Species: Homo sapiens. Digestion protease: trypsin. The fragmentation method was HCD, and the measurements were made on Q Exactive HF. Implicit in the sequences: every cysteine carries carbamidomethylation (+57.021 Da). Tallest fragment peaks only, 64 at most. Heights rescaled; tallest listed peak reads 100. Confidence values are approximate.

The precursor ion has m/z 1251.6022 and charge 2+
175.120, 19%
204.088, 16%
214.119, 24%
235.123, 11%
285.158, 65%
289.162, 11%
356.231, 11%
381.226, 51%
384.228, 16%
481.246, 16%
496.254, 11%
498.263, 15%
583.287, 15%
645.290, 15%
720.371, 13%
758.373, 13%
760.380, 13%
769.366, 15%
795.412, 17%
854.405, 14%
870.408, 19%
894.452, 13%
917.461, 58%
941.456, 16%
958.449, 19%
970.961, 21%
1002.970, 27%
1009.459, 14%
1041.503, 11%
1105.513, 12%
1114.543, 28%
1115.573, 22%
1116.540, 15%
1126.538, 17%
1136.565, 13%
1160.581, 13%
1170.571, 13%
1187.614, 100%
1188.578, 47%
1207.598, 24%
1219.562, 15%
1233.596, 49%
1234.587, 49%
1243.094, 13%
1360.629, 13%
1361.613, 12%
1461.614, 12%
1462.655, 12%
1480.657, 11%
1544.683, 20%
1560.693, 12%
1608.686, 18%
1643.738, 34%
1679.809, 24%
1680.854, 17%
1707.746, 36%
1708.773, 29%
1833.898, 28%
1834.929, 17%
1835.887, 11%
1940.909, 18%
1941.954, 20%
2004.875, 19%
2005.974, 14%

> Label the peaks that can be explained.
381.23 -> y(3) +PHK, 496.25 -> y(4) +D, 583.29 -> y(5) +S, 769.37 -> y(6) +W, 870.41 -> y(7) +T, 941.46 -> y(8) +A, 1126.54 -> y(10) +GQ, 1461.61 -> y(13) +TSM(+15.99), 1608.69 -> y(14) +M(+15.99), 1707.75 -> y(15) +V, 1002.97 -> y(18) 2+ +PTV, 214.12 -> b(2) +VN, 285.16 -> b(3) +A, 384.23 -> b(4) +V, 498.26 -> b(5) +N, 970.96 -> y(18)-CH4SO 2+, 481.25 -> b(5)-NH3, 1544.68 -> b(15)-NH3, 356.23 -> a(4), 1243.09 -> parent-NH3 2+

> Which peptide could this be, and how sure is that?
1. VNAVNPTVVM(+15.99)TSM(+15.99)GQATWSDPHK	0.99